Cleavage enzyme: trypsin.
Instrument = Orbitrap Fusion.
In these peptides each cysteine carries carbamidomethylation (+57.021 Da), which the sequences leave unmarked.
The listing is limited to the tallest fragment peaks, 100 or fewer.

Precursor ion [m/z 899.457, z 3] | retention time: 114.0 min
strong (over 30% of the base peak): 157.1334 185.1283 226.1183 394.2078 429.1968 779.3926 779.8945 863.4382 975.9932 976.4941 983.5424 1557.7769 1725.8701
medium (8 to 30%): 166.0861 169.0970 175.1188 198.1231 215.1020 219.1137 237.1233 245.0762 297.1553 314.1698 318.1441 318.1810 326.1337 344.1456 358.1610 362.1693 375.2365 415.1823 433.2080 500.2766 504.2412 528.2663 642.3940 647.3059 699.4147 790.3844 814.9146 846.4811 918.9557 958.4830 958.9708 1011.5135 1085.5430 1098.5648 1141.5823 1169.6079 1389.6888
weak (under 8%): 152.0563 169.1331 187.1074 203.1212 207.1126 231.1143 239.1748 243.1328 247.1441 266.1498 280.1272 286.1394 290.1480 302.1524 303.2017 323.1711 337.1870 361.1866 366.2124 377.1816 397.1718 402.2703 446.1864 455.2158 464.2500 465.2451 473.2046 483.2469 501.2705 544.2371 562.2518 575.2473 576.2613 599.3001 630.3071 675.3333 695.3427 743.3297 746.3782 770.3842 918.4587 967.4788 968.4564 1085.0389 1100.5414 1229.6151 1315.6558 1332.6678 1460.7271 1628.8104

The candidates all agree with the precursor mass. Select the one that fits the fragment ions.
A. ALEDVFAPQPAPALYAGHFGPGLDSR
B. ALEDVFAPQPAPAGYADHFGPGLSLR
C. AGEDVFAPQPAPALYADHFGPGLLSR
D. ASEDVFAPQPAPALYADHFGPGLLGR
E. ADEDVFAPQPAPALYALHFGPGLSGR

B: ALEDVFAPQPAPAGYADHFGPGLSLR. Looking at matched b and y ions, we get 20 for A, 27 for B, 9 for C, 3 for D and 2 for E.

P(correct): 99%
Ion assignments: 175.1188 is y1 | 375.2365 is y3 | 642.3940 is y6 | 699.4147 is y7 | 846.4811 is y8 | 983.5424 is y9 | 1098.5648 is y10 | 1169.6079 is y11 | 1332.6678 is y12 | 1389.6888 is y13 | 695.3427 is y13 2+ | 1460.7271 is y14 | 1557.7769 is y15 | 779.3926 is y15 2+ | 1628.8104 is y16 | 814.9146 is y16 2+ | 1725.8701 is y17 | 863.4382 is y17 2+ | 975.9932 is y19 2+ | 1011.5135 is y20 2+ | 1085.0389 is y21 2+ | 185.1283 is b2 | 314.1698 is b3 | 429.1968 is b4 | 528.2663 is b5 | 675.3333 is b6 | 746.3782 is b7 | 770.3842 is y15-H2O 2+ | 918.4587 is y18-H2O 2+ | 918.9557 is y18-NH3 2+ | 967.4788 is y19-NH3 2+ | 157.1334 is a2 | 169.0970 is int. AP | 187.1074 is int. DV-CO | 198.1231 is int. PQ-CO | 215.1020 is int. DV | 219.1137 is int. FA | 226.1183 is int. PQ | 243.1328 is int. LE | 245.0762 is int. ED | 247.1441 is int. VF | 266.1498 is int. PAP | 297.1553 is int. APQ | 318.1810 is int. VFA | 323.1711 is int. PQP | 326.1337 is int. EDV-H2O | 337.1870 is int. PAPA | 344.1456 is int. EDV | 358.1610 is int. LED | 362.1693 is int. DVF | 394.2078 is int. APQP | 433.2080 is int. DVFA | 575.2473 is int. PAGYAD | 779.8945 is y15 2+ isotope | 976.4941 is y19 2+ isotope | 1085.5430 is y21 2+ isotope